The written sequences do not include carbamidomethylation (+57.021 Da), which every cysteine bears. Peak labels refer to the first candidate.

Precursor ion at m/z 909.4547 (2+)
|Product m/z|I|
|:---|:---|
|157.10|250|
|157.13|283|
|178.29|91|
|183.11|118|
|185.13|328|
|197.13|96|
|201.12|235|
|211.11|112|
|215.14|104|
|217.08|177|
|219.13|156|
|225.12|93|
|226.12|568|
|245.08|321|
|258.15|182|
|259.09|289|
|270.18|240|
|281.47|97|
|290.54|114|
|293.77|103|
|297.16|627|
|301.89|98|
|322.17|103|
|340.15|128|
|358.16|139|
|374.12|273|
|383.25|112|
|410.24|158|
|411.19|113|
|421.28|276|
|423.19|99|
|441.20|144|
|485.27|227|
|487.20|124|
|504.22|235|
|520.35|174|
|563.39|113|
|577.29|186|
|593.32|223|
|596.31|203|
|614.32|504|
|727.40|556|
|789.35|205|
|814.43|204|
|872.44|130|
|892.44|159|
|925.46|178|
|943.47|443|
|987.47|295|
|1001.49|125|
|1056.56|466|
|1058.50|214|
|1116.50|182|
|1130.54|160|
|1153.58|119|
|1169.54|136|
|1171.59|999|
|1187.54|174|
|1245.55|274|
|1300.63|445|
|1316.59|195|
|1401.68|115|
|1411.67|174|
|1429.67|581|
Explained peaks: int GV (157.10); a2 (157.13); b2 (185.13); y2-H2O (201.12); int SE (217.08); y2 (219.13); int DE (245.08); y3-H2O (258.15); int EE (259.09); int IGV (270.18); int ELD-H2O (340.15); int ELD (358.16); int DEE (374.12); b5 (485.27); int ELDE (487.20); b11-H2O 2+ (577.29); b6-H2O (596.31); b6 (614.32); b7 (727.40); b8 (814.43); b9-H2O (925.46); b9 (943.47); b10 (1056.56); b11-H2O (1153.58); b11 (1171.59); b12 (1300.63); a13 (1401.68); b13-H2O (1411.67); b13 (1429.67)
Proposed peptides:
1. IADGKELSELDEEIGVT | very high
Monoisotopic mass: 1816.8942 Da
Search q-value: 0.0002
Species: Caenorhabditis elegans
Order taken from the database: I1-A2, D3-K5, I14-G15, V16-T17

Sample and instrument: The sample derives from Caenorhabditis elegans. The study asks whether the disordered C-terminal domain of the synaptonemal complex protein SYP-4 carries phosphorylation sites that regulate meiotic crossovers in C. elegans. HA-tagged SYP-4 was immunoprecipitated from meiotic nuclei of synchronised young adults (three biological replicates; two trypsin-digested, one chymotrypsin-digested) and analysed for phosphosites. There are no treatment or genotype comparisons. Sample conditions: strain: syp-4::ha(ie29); gfp::cosa-1(meIs8); genotype: HA-tagged SYP-4, GFP-tagged COSA-1; material: meiotic nuclei from germline; time: young adult (48 hours after L1); medium: peptone-enriched nematode growth medium with E. coli OP50; treatment: bait: anti-HA antibody (SYP-4::HA); extract: anti-HA immunoprecipitation, in-gel digestion. The protein sample was treated with chymotrypsin for digestion.